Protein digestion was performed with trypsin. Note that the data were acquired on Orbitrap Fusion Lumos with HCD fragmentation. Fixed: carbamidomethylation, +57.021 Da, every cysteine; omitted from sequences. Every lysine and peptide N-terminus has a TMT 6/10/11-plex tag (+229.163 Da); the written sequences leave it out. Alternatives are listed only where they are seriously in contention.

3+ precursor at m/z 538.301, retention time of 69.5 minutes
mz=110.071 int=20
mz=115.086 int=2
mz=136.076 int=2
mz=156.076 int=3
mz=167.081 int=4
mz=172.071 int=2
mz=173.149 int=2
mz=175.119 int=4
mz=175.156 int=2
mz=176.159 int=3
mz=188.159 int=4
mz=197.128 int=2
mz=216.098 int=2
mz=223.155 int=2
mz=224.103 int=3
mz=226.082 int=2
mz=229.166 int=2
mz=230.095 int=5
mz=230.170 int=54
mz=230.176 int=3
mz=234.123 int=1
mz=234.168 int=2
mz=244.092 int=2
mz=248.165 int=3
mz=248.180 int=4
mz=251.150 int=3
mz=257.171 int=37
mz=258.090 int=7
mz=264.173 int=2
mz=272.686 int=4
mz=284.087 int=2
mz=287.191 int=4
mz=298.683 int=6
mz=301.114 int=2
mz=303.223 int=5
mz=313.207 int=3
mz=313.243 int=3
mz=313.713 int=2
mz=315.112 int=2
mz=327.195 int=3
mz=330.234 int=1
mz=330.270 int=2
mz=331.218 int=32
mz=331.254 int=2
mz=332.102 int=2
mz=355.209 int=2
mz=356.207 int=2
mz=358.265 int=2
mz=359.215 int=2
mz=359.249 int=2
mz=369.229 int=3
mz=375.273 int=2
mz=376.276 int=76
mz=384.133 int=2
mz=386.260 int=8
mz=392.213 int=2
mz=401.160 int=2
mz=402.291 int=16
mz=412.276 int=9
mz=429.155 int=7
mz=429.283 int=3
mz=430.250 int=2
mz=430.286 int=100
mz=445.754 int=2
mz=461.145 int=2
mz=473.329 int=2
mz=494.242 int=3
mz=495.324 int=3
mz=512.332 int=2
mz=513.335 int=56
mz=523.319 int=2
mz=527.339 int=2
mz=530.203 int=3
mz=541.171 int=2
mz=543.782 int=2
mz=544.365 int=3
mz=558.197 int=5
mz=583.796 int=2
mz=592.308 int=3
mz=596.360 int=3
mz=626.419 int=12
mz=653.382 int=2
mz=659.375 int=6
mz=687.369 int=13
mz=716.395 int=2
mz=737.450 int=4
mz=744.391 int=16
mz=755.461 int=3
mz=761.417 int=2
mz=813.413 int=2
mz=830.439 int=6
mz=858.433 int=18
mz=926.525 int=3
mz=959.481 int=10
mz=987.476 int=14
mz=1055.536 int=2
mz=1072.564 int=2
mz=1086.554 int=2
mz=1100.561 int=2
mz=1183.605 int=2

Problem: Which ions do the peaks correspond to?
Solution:
- 376.276: y1
- 513.335: y2
- 257.171: y2^2+
- 626.419: y3
- 313.713: y3^2+
- 755.461: y4
- 926.525: y6
- 1086.554: y7
- 543.782: y7^2+
- 1183.605: y8
- 592.308: y8^2+
- 331.218: b1
- 430.286: b2
- 527.339: b3
- 687.369: b4
- 744.391: b5
- 858.433: b6
- 987.476: b7
- 1100.561: b8
- 358.265: y1-H2O
- 359.249: y1-NH3
- 495.324: y2-H2O
- 737.450: y4-H2O
- 369.229: y4-H2O^2+
- 583.796: y8-NH3^2+
- 412.276: b2-H2O
- 303.223: a1
- 402.291: a2
- 659.375: a4
- 716.395: a5
- 830.439: a6
- 959.481: a7
- 1072.564: a8
- 172.071: int. GN
- 197.128: int. VP
- 216.098: int. NE-CO
- 223.155: int. LH-CO
- 226.082: int. NE-H2O
- 230.095: int. PC-CO
- 244.092: int. NE
- 251.150: int. LH
- 258.090: int. PC
- 301.114: int. GNE
- 315.112: int. PCG
- 332.102: int. CGN
- 429.155: int. PCGN
- 461.145: int. CGNE
- 558.197: int. PCGNE
- 110.071: imm. H
- 230.170: tag ion

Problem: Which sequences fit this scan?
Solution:
- TVPCGNELHK (secure, 99%)

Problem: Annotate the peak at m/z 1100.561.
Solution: At m/z 1100.561: b8, corresponding to the first 8 residues (TVPCGNEL), charge 1+.

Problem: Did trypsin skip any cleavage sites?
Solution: There are none.

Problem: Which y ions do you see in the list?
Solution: y1, y2, y3, y4, y6, y7 and y8.